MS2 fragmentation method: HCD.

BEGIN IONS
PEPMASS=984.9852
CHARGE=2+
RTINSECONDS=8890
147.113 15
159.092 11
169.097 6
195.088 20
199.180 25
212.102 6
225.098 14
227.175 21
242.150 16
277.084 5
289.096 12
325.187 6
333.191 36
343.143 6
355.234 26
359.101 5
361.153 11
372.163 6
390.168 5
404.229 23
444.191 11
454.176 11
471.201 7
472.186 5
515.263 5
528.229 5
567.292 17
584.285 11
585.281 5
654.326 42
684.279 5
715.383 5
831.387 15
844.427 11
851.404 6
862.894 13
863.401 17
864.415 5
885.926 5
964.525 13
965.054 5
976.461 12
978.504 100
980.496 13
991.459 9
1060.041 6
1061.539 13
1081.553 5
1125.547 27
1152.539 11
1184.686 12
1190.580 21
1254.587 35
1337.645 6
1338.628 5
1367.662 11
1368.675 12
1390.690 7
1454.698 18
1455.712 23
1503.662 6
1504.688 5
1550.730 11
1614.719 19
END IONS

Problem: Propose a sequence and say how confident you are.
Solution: ILQC[Carbamidomethyl]SIEM[Oxidation]PNISYAWK - high

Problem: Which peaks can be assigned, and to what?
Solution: 978.504 y8; 654.326 y5; 333.191 y2; 1254.587 y10; 1125.547 y9; 355.234 b3; 199.180 a2; 1455.712 y12 M+1; 404.229 y3; 227.175 b2; 1190.580 y10-CH4SO; 1614.719 y13; 1454.698 y12; 863.401 y14-H2O++ M+1; 567.292 y4; 242.150 internal LQ; 147.113 y1; 862.894 y14-H2O++; 1061.539 y9-CH4SO; 289.096 internal QC[Carbamidomethyl]; 976.461 prec-NH3++; 1368.675 y11 M+1; 584.285 b5-H2O; 159.092 immonium W; 1550.730 y13-CH4SO; 1367.662 y11; 361.153 internal C[Carbamidomethyl]SI; 844.427 b7; 991.459 b8; 343.143 internal C[Carbamidomethyl]SI-H2O; 212.102 internal PN; 325.187 internal PNI; 277.084 internal EM[Oxidation]; 515.263 b4; 864.415 y7-NH3; 390.168 internal IEM[Oxidation]; 715.383 b6